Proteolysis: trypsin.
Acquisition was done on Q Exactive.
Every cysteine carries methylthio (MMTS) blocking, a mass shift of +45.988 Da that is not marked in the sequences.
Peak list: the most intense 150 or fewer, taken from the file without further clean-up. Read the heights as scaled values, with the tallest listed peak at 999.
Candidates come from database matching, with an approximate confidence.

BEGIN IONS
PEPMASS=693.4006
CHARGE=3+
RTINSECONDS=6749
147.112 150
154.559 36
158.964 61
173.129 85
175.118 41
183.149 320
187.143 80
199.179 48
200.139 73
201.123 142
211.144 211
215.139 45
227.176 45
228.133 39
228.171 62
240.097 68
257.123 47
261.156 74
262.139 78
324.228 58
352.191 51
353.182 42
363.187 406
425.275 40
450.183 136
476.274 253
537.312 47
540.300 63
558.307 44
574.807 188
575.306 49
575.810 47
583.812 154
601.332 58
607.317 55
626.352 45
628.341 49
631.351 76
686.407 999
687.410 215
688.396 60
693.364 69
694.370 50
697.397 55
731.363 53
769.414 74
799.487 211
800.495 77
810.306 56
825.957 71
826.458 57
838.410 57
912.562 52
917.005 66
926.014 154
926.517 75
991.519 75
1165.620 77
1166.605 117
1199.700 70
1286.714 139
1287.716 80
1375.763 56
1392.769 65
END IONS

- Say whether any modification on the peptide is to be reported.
  None to report.

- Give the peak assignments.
  147.112  y1+
262.139  y2+
363.187  y3+
476.274  y4+
686.407  y6+
799.487  y7+
912.562  y8+
1199.700  y11+
1286.714  y12+
769.414  y15++
825.957  y16++
926.014  y18++
228.171  b2+
1166.605  b12+
583.812  b12++
1392.769  b14+
917.005  y18-H2O++
211.144  b2-NH3+
574.807  b12-H2O++
631.351  b13-H2O++
1375.763  b14-NH3+
173.129  VT-CO internal
187.143  TI-CO internal
199.179  II-CO internal
201.123  VT internal
215.139  TI internal
227.176  II internal
228.133  IGG internal
324.228  IIP internal
425.275  TIIP internal
540.300  PIITD internal
575.306  b12-H2O++ 13C
575.810  b12-H2O++ 13C2
687.410  y6+ 13C
800.495  y7+ 13C
826.458  y16++ 13C
926.517  y18++ 13C
1287.716  y12+ 13C

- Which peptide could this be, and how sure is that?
  KVTVIGGHSGETIIPIITDK - very strong

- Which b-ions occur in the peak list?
  b2, b12 and b14.

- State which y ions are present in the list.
  y1, y2, y3, y4, y6, y7, y8, y11, y12, y15, y16 and y18.

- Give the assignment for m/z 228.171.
  At m/z 228.171 the ion is b2+, which denotes the first 2 residues (KV), charge 1+.

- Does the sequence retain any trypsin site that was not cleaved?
  The chain stayed uncut after K1, which makes 1.